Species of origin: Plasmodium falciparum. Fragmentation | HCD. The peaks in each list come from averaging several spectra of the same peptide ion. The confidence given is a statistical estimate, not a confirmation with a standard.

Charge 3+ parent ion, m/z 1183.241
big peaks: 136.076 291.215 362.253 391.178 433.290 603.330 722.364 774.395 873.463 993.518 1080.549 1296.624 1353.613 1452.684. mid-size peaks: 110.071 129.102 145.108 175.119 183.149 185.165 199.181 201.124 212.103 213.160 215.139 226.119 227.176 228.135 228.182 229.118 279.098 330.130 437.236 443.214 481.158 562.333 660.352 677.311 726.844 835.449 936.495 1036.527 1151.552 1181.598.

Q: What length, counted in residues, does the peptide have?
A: 30 residues long.

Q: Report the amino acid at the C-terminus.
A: K, lysine.

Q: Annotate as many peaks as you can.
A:
  291.215 y1 +K[iTRAQ4plex]
  362.253 y2 +A
  433.290 y3 +A
  562.333 y4 +E
  722.364 y5 +C[Carbamidomethyl]
  835.449 y6 +L
  936.495 y7 +T
  993.518 y8 +G
  1080.549 y9 +S
  1181.598 y10 +T
  1296.624 y11 +D
  391.178 b2 +[iTRAQ4plex]-MD
  603.330 b4 +LV
  660.352 b5 +G
  774.395 b6 +N
  873.463 b7 +V
  1036.527 b8 +Y
  1151.552 b9 +D
  1353.613 b11 +SD
  1452.684 b12 +V
  185.165 internal LV-CO
  199.181 internal II-CO
  201.124 internal DL-CO
  213.160 internal LV
  215.139 internal TL
  227.176 internal II
  229.118 internal DL
  279.098 internal YD
  330.130 internal VDD
  443.214 internal IVDD
  481.158 internal YDSD
  136.076 imm(Y)
  145.108 tag ion

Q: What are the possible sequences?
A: [iTRAQ4plex]-MDLVGNVYDSDVIIVDDMIDTSGTLC[Carbamidomethyl]EAAK[iTRAQ4plex] (99%)

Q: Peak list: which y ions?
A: y1, y2, y3, y4, y5, y6, y7, y8, y9, y10 and y11.

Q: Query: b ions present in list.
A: b2, b4, b5, b6, b7, b8, b9, b11 and b12.

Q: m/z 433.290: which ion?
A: The m/z 433.290 peak is y3, meaning the last 3 residues (AAK), charge 1+.